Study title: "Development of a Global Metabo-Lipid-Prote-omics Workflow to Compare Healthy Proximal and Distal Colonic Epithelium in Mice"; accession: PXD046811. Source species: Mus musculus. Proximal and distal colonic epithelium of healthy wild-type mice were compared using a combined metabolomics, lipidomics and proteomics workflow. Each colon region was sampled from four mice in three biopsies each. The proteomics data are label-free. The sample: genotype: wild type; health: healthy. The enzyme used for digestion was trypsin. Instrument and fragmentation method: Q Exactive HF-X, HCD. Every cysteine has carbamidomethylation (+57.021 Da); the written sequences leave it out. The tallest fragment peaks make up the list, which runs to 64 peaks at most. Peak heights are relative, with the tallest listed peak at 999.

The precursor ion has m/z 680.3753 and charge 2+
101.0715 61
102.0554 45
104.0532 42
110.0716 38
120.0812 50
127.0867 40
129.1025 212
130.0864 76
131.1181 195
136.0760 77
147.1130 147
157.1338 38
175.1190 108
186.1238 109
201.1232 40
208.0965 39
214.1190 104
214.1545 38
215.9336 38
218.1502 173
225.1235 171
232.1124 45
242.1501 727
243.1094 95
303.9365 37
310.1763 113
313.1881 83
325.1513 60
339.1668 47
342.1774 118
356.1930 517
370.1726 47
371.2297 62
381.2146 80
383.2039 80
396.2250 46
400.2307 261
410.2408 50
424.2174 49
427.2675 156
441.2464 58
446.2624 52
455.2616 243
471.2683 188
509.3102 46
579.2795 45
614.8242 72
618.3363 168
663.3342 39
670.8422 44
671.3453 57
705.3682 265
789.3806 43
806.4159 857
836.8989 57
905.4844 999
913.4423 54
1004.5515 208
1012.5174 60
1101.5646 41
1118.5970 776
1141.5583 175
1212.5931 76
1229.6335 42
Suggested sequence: IQNVVTSFAPQR (confidence 99%)
Mods: none
Error: +4.0 ppm
Backbone bonds with an ion: 9 of 11
From protein: Laminin subunit beta-2 (Lamb2, Q61292)
Protein positions: 111-122
Peak labels:
ion	m/z
y1	175.12
y3	400.23
y4	471.27
y5	618.34
y6	705.37
y7	806.42
y8	905.48
y9	1004.55
y10	1118.60
b2	242.15
b3	356.19
b4	455.26
y3-NH3	383.20
y10-NH3	1101.56
y11-NH3	1229.63
y11-H2O++	614.82
b2-NH3	225.12
b3-NH3	339.17
a2	214.15
a4	427.27
internal NV-CO	186.12
internal VT	201.12
internal NV	214.12
internal QN	243.11
internal NVV	313.19
internal QNV	342.18
internal QNVV	441.25
immonium Q	101.07
immonium F	120.08